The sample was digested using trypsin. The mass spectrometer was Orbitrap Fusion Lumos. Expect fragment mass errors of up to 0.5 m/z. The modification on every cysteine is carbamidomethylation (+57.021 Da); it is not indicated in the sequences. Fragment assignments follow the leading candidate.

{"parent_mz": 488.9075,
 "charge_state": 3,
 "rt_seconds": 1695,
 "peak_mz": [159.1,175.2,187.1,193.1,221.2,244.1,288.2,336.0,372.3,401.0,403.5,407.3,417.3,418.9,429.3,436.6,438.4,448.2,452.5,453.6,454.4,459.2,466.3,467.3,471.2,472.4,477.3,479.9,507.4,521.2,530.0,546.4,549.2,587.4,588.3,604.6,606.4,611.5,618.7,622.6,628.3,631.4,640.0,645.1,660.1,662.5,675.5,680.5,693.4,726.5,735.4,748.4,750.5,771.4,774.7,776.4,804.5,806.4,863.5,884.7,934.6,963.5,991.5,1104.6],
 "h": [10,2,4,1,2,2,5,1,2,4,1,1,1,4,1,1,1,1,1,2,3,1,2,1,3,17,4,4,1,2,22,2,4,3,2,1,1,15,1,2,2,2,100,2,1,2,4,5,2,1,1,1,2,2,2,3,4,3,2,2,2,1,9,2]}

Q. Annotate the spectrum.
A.
ion	m/z
a2	159.1
y1	175.2
b2	187.1
b3	244.1
y2	288.2
y6²⁺	372.3
y4-NH3	471.2
y8²⁺	472.4
y9²⁺	530.0
y5	587.4
y10²⁺	611.5
y11²⁺	640.0
y12²⁺	675.5

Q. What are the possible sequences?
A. DAGYDAERVAELR
ID confidence: high, 99%
Lower-ranked matches: n/a

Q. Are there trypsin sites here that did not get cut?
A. 1, after R8.

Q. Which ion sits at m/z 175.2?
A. The ion y1 accounts for m/z 175.2: the last residue (R), charge 1+.